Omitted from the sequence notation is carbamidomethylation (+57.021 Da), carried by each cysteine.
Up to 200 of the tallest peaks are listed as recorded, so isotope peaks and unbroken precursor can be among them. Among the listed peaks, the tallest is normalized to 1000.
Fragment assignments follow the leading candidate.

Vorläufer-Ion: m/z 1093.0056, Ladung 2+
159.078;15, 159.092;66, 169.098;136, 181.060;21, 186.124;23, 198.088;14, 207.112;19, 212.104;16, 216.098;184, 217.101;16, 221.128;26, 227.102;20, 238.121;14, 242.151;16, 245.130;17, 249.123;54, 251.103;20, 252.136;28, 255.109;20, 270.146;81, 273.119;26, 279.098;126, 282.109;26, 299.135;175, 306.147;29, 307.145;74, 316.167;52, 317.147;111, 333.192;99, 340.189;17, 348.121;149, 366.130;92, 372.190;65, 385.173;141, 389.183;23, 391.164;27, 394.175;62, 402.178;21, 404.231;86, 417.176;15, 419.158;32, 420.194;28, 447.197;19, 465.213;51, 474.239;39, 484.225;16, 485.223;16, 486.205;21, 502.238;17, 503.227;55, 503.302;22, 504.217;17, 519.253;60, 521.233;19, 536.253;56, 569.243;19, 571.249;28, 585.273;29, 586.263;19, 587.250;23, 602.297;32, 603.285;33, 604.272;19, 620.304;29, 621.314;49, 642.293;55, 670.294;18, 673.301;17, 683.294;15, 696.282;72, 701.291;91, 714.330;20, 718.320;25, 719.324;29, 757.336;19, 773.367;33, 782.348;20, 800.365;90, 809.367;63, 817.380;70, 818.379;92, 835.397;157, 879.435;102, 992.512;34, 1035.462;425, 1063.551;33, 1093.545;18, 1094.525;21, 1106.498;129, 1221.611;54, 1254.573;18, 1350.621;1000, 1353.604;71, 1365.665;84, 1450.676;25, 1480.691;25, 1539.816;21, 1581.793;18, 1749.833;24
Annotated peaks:
ion	m/z
y2	307.145
y3	394.175
y4	465.213
y5	536.253
y6	696.282
y7	809.367
y9	1035.462
y10	1106.498
y12	1350.621
b2	216.098
b3	317.147
b5	521.233
b8	835.397
y14-18^2	773.367
b2-18	198.088
b3-18	299.135
b5-18	503.227
b6-18	604.272
b7-18	718.320
b8-18	817.380
GT internal	159.078
AP internal	169.098
TF-28 internal	221.128
PE internal	227.102
PF internal	245.130
TF internal	249.123
GTN-18 internal	255.109
GTN internal	273.119
TFG internal	306.147
PFA internal	316.167
PEL internal	340.189
GTNV internal	372.190
PELCAA internal	642.293
b2 iso1	217.101
Putative peptide: SQTFGTNVPFAPELCAASCK
Probability correct: 0.99
Other contenders: none close
Elemental formula: C94H145N25O31S2
Matched intensity: 56%
Neutral mass: 2183.997 Da
Residues whose order the peaks leave open: S1-Q2, F4-G5, T6-V8, P9-F10, P12-E13, C19-K20

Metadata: Sample source (organism): Sordaria macrospora. Mycelium grown 3 days in BMM, biotin pulse; lysis, Strep-Tactin affinity capture of biotinylated proteins, SDS-PAGE, in-gel trypsin digestion, C18 StageTips; nanoLC C18 on Q Exactive HF, data-dependent top10 HCD; MaxQuant LFQ. The sample: material: mycelium, biotin affinity-enriched proteins; medium: Biomalt maize medium. Cleaved with trypsin. Note that the instrument was Q Exactive HF. Multiply charged fragments may be listed at their singly charged m/z, since the data were charge-deconvoluted.